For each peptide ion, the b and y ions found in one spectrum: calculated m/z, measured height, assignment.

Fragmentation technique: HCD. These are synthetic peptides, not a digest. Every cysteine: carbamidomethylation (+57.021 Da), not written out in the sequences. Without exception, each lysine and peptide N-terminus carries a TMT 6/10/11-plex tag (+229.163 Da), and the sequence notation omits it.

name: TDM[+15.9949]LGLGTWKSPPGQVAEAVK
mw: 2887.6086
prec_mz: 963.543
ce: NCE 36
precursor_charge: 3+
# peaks
    <1224.715, 100> "y10"
    <612.861, 85> "y10^2"
    <376.276, 78> "y1"
    <446.245, 47> "b2"
    <1127.662, 41> "y9"
    <746.461, 39> "y5"
    <546.381, 36> "y3"
    <832.958, 34> "b11^2"
    <789.442, 32> "b10^2"
    <1311.747, 32> "y11"
    <675.424, 23> "y4"
    <475.344, 22> "y2"
    <845.529, 21> "y6"
    <1007.080, 19> "y15^2"
    <928.046, 16> "y13^2"
    <1030.609, 16> "y8"
    <835.006, 13> "y12^2"
    <1092.133, 11> "y17^2"
    <958.521, 10> "b14^2"
    <1022.551, 10> "b15^2"
    <331.218, 9> "b1"
    <1148.675, 9> "y18^2"
    <593.280, 8> "b3"
    <876.470, 7> "b6"
    <1063.622, 7> "y16^2"
    <1207.643, 7> "b19^2"
    <706.364, 6> "b4"
    <933.491, 6> "b7"
    <973.588, 6> "y7"
    <978.570, 6> "y14^2"
    <1034.539, 6> "b8"
    <763.386, 5> "b5"
    <1257.177, 5> "b20^2"
    <1072.085, 4> "b16^2"
    <1107.603, 4> "b17^2"
    <1172.125, 4> "b18^2"
    <1222.193, 4> "y19^2"
    <1664.908, 4> "b11"
    <564.335, 3> "y9^2"
    <656.377, 3> "y11^2"

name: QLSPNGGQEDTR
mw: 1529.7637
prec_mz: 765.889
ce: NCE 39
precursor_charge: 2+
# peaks
    <276.167, 100> "y2"
    <358.229, 42> "b1"
    <558.345, 34> "b3"
    <175.119, 24> "y1"
    <471.313, 24> "b2"
    <973.433, 15> "y9"
    <1173.549, 11> "y11"
    <1255.612, 11> "b10"
    <1060.465, 10> "y10"
    <391.194, 5> "y3"
    <769.441, 5> "b5"
    <762.338, 4> "y7"
    <826.462, 3> "b6"
    <883.484, 3> "b7"
    <1140.585, 3> "b9"
    <1356.659, 3> "b11"
    <1011.542, 2> "b8"
    <705.316, 1> "y6"

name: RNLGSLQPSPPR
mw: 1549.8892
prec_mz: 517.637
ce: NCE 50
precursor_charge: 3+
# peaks
    <175.119, 100> "y1"
    <553.309, 85> "y5"
    <369.224, 73> "y3"
    <379.230, 54> "b5^2"
    <456.257, 50> "y4"
    <272.172, 43> "y2"
    <757.452, 34> "b5"
    <193.639, 28> "b1^2"
    <250.661, 28> "b2^2"
    <499.801, 28> "b7^2"
    <335.714, 27> "b4^2"
    <435.772, 24> "b6^2"
    <386.271, 22> "b1"
    <500.314, 22> "b2"
    <670.420, 18> "b4"
    <870.536, 15> "b6"
    <998.594, 8> "b7"
    <307.203, 5> "b3^2"
    <613.398, 5> "b3"
    <681.368, 4> "y6"
    <938.505, 4> "y9"
    <583.320, 3> "y11^2"
    <794.452, 3> "y7"
    <277.158, 1> "y5^2"
    <881.484, 1> "y8"
    <1051.589, 1> "y10"
    <1165.632, 1> "y11"

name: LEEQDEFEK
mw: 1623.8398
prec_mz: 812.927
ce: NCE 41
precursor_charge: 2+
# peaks
    <844.425, 100> "b5"
    <472.297, 89> "b2"
    <343.254, 82> "b1"
    <376.276, 79> "y1"
    <601.339, 47> "b3"
    <505.318, 32> "y2"
    <652.387, 29> "y3"
    <973.468, 28> "b6"
    <781.429, 26> "y4"
    <729.398, 22> "b4"
    <1120.536, 12> "b7"
    <896.456, 10> "y5"
    <1249.579, 10> "b8"

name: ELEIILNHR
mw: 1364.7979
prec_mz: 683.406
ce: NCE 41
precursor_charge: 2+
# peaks
    <601.339, 100> "b3"
    <175.119, 72> "y1"
    <714.424, 56> "b4"
    <359.213, 46> "b1"
    <827.508, 30> "b5"
    <472.297, 23> "b2"
    <312.178, 14> "y2"
    <1007.600, 14> "y8"
    <765.473, 11> "y6"
    <652.389, 10> "y5"
    <539.305, 8> "y4"
    <940.592, 8> "b6"
    <894.516, 7> "y7"
    <426.221, 6> "y3"
    <1054.635, 6> "b7"

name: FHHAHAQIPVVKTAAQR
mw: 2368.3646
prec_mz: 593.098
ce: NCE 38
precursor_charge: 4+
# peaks
    <514.298, 100> "b2"
    <599.877, 71> "y9^2"
    <722.394, 53> "b4"
    <651.356, 52> "b3"
    <175.119, 51> "y1"
    <377.239, 46> "b1"
    <430.230, 37> "b5^2"
    <1198.747, 34> "y9"
    <326.182, 24> "b3^2"
    <465.748, 24> "b6^2"
    <529.778, 24> "b7^2"
    <361.700, 13> "b4^2"
    <546.299, 10> "y5"
    <445.252, 7> "y4"
    <501.816, 6> "y7^2"
    <586.320, 6> "b8^2"
    <755.967, 6> "y12^2"
    <903.557, 6> "y6"
    <1002.626, 6> "y7"
    <551.351, 5> "y8^2"
    <303.178, 4> "y2"
    <859.452, 4> "b5"
    <1101.694, 4> "y8"
    <1311.831, 4> "y10"
    <374.215, 3> "y3"
    <452.282, 3> "y6^2"
    <930.490, 3> "b6"
    <720.448, 2> "y11^2"
    <1058.548, 2> "b7"
    <1510.927, 2> "y12"

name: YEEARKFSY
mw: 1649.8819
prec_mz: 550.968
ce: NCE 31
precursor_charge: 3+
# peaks
    <500.793, 100> "y6^2"
    <651.319, 51> "b3"
    <522.276, 14> "b2"
    <565.314, 14> "y7^2"
    <629.835, 7> "y8^2"
    <773.440, 6> "y4"
    <182.081, 4> "y1"
    <269.113, 4> "y2"
    <439.732, 3> "b5^2"
    <722.356, 3> "b4"
    <393.234, 2> "b1"

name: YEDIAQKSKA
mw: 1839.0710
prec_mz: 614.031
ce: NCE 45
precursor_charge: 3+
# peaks
    <637.303, 100> "b3"
    <534.345, 29> "y3"
    <750.387, 23> "b4"
    <393.234, 20> "b1"
    <821.424, 18> "b5"
    <522.276, 17> "b2"
    <602.395, 16> "y7^2"
    <447.313, 13> "y2"
    <545.853, 12> "y6^2"
    <510.334, 10> "y5^2"
    <949.483, 8> "b6"
    <446.305, 6> "y4^2"
    <1090.698, 6> "y6"
    <653.874, 5> "b7^2"
    <659.908, 5> "y8^2"

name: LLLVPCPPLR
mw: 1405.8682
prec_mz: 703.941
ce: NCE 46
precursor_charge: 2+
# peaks
    <343.254, 100> "b1"
    <456.338, 98> "b2"
    <569.422, 97> "b3"
    <668.491, 57> "b4"
    <175.119, 48> "y1"
    <739.392, 45> "y6"
    <482.309, 40> "y4"
    <951.544, 14> "y8"
    <1064.629, 14> "y9"
    <838.460, 11> "y7"
    <642.339, 5> "y5"
    <288.203, 4> "y2"
    <385.256, 4> "y3"
    <925.574, 4> "b6"
    <1232.764, 1> "b9"